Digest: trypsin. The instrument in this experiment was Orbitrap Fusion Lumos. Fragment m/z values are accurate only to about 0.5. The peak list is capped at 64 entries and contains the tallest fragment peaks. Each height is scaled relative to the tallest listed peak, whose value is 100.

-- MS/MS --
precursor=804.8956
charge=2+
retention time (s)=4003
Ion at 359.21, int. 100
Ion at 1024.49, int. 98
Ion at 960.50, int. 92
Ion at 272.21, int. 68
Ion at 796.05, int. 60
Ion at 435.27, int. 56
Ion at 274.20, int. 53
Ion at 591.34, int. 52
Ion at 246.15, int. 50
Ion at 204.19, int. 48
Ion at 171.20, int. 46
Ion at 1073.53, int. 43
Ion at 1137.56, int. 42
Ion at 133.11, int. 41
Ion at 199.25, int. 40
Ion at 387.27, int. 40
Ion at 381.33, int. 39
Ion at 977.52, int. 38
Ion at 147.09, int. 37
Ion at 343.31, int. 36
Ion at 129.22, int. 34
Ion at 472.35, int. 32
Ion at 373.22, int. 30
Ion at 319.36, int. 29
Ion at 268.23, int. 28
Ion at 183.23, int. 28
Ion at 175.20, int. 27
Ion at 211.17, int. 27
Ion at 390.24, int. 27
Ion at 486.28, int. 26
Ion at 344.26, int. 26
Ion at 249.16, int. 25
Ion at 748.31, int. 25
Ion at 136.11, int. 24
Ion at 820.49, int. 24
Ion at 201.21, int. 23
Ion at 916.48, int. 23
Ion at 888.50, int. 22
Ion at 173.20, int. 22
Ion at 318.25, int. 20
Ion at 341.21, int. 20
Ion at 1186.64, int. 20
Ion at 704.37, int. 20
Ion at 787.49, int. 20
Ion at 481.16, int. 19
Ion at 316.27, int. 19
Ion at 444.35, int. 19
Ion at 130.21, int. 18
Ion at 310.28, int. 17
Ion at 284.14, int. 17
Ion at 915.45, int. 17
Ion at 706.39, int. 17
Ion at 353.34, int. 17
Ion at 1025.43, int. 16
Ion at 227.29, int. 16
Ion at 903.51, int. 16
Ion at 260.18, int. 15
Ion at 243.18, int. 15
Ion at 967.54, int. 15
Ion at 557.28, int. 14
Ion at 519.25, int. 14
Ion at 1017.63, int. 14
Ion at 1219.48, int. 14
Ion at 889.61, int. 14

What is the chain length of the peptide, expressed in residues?
It contains 14 residues.

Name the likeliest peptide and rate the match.
1. VVC[+57.0215]LLGM[+15.9949]NDGVYPR | secure, 99%

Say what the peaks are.
y1 (175.20); y2 (272.21); y3 (435.27); y5 (591.34); y6 (706.39); y7 (820.49); y8 (967.54); y9 (1024.49); y10 (1137.56); b2 (199.25); b3 (359.21); b4 (472.35); b8 (903.51); b3-H2O (341.21); a2 (171.20); a4 (444.35); a5 (557.28); precursor-H2O²⁺ (796.05); immonium Y (136.11); y9 isotope (1025.43)

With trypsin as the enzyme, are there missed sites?
Missed cleavages: none.

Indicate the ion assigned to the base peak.
Peak at m/z 359.21, assigned b3: the first 3 residues (VVC), charge 1+.

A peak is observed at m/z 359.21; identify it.
What appears at m/z 359.21 is b3, namely the first 3 residues (VVC), charge 1+.